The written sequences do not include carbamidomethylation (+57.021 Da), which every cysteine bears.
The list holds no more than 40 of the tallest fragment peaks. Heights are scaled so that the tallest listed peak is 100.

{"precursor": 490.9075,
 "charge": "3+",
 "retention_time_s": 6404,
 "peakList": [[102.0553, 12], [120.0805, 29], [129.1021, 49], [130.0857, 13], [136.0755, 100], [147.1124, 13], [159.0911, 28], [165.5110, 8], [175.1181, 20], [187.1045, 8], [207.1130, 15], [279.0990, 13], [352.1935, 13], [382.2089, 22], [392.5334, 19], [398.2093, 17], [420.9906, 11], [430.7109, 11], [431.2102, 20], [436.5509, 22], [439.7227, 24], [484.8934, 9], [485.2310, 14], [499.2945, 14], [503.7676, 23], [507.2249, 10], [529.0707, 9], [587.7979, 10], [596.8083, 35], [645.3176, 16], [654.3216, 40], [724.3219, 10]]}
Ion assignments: {"y1": 175.1181, "y4": 499.2945, "y7++": 439.7227, "y8++": 503.7676, "y9++": 596.8083, "y9+++": 398.2093, "y10++": 654.3216, "y10+++": 436.5509, "b2": 279.0990, "y7-H2O++": 430.7109, "y7-NH3++": 431.2102, "y9-H2O++": 587.7979, "y10-H2O++": 645.3176, "p-NH3+++": 485.2310, "immonium Y": 136.0755, "immonium W": 159.0911}
Best hit: YDWKDILPQVR + a calcium ion in place of two protons (+37.947 Da) (site open) 0.90
Observed mass: 1469.701 Da

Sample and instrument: Species sampled: Bacillus atrophaeus ATCC 9372. Recorded for this sample: strain: ATCC 9372; material: spores; extract: SDS-PAGE single band, trypsin digest. Cleavage enzyme: trypsin. Instrument used: Q Exactive HF.